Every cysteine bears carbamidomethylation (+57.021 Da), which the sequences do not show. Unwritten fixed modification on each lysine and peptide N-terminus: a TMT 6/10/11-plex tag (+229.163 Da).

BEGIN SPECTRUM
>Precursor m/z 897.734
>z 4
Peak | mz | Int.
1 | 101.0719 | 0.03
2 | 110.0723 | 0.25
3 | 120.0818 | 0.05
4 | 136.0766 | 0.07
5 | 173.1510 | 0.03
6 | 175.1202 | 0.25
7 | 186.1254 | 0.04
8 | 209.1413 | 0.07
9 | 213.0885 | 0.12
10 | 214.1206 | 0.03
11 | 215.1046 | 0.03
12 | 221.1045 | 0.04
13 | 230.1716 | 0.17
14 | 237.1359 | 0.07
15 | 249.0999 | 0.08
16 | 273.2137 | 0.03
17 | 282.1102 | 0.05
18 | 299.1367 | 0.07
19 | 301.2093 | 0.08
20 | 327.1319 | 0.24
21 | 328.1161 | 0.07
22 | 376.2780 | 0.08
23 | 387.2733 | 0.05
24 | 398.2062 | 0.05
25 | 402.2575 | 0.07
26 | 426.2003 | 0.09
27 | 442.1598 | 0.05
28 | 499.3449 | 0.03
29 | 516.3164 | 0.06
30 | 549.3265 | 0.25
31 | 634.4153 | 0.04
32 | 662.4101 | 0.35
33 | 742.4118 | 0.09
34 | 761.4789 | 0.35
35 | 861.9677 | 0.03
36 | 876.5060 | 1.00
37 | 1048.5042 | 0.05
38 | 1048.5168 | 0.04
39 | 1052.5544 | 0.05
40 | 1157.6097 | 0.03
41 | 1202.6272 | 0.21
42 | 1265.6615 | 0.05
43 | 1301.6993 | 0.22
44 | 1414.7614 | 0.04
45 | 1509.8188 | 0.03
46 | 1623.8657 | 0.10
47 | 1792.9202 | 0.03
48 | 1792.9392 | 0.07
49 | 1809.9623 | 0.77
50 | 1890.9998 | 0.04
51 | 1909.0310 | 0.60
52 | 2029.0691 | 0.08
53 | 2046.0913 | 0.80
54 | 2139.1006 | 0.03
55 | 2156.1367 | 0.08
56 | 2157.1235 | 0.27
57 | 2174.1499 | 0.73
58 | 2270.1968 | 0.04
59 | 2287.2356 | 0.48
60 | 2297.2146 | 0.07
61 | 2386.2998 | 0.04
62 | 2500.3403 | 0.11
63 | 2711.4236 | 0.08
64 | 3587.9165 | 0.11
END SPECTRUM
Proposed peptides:
1. ATFIVDPDNVIQHVSVNNLNVGRNPEEVLR: 99%
Elemental formula: C154[13C]4H256N45[15N]O49; Theoretical neutral mass: 3586.9059 Da; Matched intensity: 91%; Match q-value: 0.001; Protein: Alkyl hydroperoxide reductase C (H16_A1460, Q0KBM6); Organism: Cupriavidus necator; Observed mass: 3586.907 Da
Fragment assignments:
y1: 175.1202
y3: 387.2733
y4: 516.3164
y6: 742.4118
y13: 1509.8188
y14: 1623.8657
y15++: 861.9677
y16: 1809.9623
y17: 1909.0310
y18: 2046.0913
y19: 2174.1499
y20: 2287.2356
y21: 2386.2998
y22: 2500.3403
b1: 301.2093
b2: 402.2575
b3: 549.3265
b4: 662.4101
b5: 761.4789
b6: 876.5060
b9: 1202.6272
b10: 1301.6993
y9-NH3: 1052.5544
y11-NH3: 1265.6615
y16-NH3: 1792.9392
y18-NH3: 2029.0691
y19-H2O: 2156.1367
y19-NH3: 2157.1235
y20-NH3: 2270.1968
a1: 273.2137
a4: 634.4153
prec: 3587.9165
internal NV-CO: 186.1254
internal HV-CO: 209.1413
internal DP: 213.0885
internal NV: 214.1206
internal VD: 215.1046
internal HV: 237.1359
internal PDN: 327.1319
internal DPD: 328.1161
internal PDNV: 426.2003
internal DPDN: 442.1598
imm(Q): 101.0719
imm(H): 110.0723
imm(F): 120.0818
whole tag: 230.1716

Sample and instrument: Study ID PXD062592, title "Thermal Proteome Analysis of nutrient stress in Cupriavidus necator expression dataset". The sample was taken from Cupriavidus necator H16. Recorded for this sample: strain: H16; material: cells. The sample was digested using trypsin. The data come from Q Exactive. Charge deconvolution was applied to those fragments whose charge was readable.